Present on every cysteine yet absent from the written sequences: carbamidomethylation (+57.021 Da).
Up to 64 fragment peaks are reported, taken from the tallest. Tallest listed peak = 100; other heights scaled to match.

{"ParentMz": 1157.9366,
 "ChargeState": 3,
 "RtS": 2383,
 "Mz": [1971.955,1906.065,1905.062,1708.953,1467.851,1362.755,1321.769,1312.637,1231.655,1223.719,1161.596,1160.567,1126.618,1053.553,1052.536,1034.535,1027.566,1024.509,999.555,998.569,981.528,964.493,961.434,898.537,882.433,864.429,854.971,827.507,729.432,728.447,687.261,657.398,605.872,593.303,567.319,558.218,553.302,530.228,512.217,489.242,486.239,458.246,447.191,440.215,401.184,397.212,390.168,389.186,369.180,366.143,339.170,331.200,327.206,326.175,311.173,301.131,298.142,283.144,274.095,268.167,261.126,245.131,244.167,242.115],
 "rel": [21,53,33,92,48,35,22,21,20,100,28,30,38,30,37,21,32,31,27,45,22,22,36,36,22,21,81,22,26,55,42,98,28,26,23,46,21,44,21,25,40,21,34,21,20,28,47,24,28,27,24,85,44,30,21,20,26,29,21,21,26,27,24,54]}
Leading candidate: EEGPYEVEVTYDGVPVPGSPFPVEAVAPTKPSK (0.90)
Chemical formula: C159H239N35O52
Mass error: +21.5 ppm
Intensity explained: 57%
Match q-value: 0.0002
Measured neutral mass: 3470.788 Da
Stretches of unproven order: E1-V14, P15-V16, P17-S19, P20-F21, P22-V23, P28-K30, P31-K33
Fragment matches: internal PGS at 242.115 | internal VAP at 268.167 | internal PVE at 326.175 | internal PTK at 327.206 | y3 at 331.200 | internal PGSP at 339.170 | internal DGVP at 369.180 | internal GSPF at 389.186 | internal PYE at 390.168 | internal PVEA at 397.212 | internal EGPY at 447.191 | internal PGSPF at 486.239 | internal PYEV at 489.242 | b5-H2O at 558.218 | internal PVEAVA at 567.319 | y6 at 657.398 | b6-H2O at 687.261 | y7 at 728.447 | y8 at 827.507 | y17(2+) at 854.971 | y9 at 898.537 | y10 at 1027.566 | y23-NH3(2+) at 1161.596 | y12 at 1223.719 | y14 at 1467.851 | y17 at 1708.953 | y19 at 1905.062 | y19 13C at 1906.065

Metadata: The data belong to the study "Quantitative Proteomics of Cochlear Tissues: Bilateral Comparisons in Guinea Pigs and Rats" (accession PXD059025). The study's record names Rattus norvegicus and Cavia porcellus. Enzymatic digestion was performed using trypsin. Instrument and fragmentation method: Q Exactive, HCD.